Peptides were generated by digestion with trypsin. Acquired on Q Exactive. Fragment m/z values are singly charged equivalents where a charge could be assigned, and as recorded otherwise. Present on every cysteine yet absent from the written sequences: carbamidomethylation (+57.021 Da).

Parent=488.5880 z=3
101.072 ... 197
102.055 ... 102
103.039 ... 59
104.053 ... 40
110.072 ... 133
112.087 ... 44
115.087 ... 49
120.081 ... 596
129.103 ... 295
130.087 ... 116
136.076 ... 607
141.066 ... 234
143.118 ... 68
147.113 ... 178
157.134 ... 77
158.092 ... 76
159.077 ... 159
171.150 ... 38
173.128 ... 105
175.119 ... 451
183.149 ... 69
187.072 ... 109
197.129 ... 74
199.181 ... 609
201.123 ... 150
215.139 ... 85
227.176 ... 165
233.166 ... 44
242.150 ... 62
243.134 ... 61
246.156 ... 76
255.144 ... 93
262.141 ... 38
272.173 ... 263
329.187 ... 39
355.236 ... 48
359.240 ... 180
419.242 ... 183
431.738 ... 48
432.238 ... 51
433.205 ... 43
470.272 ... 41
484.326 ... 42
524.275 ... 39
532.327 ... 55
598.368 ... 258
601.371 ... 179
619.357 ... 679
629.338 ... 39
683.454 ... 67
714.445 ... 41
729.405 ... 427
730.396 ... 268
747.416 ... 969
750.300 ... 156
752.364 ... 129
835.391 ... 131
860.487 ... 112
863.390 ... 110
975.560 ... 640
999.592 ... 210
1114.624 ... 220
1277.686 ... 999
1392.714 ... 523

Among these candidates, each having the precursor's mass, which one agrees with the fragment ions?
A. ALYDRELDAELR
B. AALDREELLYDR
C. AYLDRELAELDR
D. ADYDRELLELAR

ADYDRELLELAR, labeled D. The b and y ions that match come to 2 for A, 2 for B, 2 for C and 12 for D.

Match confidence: 0.99
Identified fragments: 102.055 immonium E; 112.087 immonium R-NH3; 136.076 immonium Y; 158.092 y1-NH3+; 159.077 a2+; 175.119 y1+; 187.072 b2+; 246.156 y2+; 359.240 y3+; 470.272 y4-H2O+; 601.371 y5+; 714.445 y6+; 750.300 b6+; 835.391 a7+; 863.390 b7+; 999.592 y8+; 1114.624 y9+; 1277.686 y10+; 1392.714 y11+